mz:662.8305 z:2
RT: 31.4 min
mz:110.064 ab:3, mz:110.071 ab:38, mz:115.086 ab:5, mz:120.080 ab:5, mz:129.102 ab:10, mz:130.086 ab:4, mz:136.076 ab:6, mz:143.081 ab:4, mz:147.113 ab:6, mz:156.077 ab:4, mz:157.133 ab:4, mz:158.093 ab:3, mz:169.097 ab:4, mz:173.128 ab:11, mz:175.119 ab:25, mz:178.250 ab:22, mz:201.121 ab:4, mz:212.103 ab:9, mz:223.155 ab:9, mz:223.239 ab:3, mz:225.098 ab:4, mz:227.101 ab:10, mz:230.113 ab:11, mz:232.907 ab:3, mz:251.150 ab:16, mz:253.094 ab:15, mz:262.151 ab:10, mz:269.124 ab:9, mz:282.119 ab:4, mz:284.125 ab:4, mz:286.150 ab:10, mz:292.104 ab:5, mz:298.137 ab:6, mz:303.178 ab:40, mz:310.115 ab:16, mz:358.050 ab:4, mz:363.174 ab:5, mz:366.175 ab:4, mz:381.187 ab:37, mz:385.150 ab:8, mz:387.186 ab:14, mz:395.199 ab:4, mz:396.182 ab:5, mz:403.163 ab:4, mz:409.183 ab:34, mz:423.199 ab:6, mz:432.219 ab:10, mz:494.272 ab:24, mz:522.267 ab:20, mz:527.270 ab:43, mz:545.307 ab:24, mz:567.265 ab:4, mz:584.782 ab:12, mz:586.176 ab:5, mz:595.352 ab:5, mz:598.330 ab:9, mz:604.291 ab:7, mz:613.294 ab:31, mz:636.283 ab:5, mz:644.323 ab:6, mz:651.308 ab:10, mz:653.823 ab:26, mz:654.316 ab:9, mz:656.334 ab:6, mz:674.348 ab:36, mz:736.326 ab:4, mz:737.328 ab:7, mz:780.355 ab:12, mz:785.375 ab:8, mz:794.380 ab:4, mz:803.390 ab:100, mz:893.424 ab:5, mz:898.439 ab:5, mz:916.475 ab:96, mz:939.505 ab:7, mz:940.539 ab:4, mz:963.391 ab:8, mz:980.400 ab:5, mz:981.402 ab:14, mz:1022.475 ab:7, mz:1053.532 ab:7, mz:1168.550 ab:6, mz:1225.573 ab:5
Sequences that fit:
#1 VGDHLEELEQR (almost certain, 99%)
Elemental formula: C55H89N17O21
Mass error: +3.4 ppm
Matched intensity: 73%
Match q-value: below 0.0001
Precursor neutral mass: 1323.646 Da
Ion assignments: {"H immonium": 110.071, "a2": 129.102, "y1-NH3": 158.093, "y1": 175.119, "int. HL-CO": 223.155, "int. DH-CO": 225.098, "int. HL": 251.150, "int. DH": 253.094, "y2-NH3": 286.150, "y2": 303.178, "int. GDH": 310.115, "int. DHL": 366.175, "a4": 381.187, "b4": 409.183, "int. GDHL": 423.199, "y3": 432.219, "a5": 494.272, "b5": 522.267, "y8 2+": 527.270, "y4": 545.307, "b10-NH3 2+": 567.265, "y9 2+": 584.782, "y10-H2O 2+": 604.291, "y10 2+": 613.294, "b6": 651.308, "precursor-H2O 2+": 653.823, "precursor-NH3 2+": 654.316, "y5-H2O": 656.334, "y5": 674.348, "b7": 780.355, "y6-H2O": 785.375, "y6": 803.390, "b8": 893.424, "y7": 916.475, "b9": 1022.475, "y8": 1053.532, "y9": 1168.550, "y10": 1225.573}

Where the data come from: Source species: Moorella thermoacetica ATCC 39073. Sample details: strain: ATCC 39073. The digest was prepared with trypsin. Fragmentation: HCD; instrument: Orbitrap Fusion Lumos.